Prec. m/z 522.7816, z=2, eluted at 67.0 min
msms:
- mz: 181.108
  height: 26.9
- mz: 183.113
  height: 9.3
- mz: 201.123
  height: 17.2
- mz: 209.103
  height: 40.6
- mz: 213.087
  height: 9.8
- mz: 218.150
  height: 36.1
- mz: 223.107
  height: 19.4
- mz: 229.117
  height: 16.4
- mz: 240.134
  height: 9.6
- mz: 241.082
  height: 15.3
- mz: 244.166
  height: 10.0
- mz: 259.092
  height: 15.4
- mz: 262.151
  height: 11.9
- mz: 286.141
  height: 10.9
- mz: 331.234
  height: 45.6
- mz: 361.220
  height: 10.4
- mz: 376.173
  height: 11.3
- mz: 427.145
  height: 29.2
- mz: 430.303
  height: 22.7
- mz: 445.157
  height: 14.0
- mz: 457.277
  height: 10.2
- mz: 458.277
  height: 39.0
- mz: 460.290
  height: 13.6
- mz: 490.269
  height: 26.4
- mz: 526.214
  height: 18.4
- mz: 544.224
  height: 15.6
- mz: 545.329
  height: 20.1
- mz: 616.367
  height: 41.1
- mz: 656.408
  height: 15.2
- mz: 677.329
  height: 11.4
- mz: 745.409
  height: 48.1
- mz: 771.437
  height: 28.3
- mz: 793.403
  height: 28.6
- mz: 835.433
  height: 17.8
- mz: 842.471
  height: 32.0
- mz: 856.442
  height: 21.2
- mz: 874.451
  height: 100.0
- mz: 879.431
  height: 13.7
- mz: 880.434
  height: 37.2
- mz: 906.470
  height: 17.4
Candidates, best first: {"AVEEADVLAK": "near certain"}
Mods: none
Theoretical neutral mass: 1043.5499 Da
Explained intensity: 49%
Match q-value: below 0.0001
Species: Chlorobaculum tepidum
Interpreted peaks: 201.12 y2-NH3, 218.15 y2, 229.12 int(VE), 241.08 int(EE-H2O), 259.09 int(EE), 286.14 int(ADV), 331.23 y3, 430.30 y4, 445.16 int(EEAD), 545.33 y5, 616.37 y6, 745.41 y7, 856.44 y8-H2O, 874.45 y8, 880.43 b9-H2O

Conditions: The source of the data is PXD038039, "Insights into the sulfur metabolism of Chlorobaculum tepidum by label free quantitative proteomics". The sample under study is from Chlorobaculum tepidum TLS. Conditions of this sample: material: whole cell lysate; time: 40 hours post incubation. Cleavage enzyme: trypsin. Precursors were fragmented using HCD.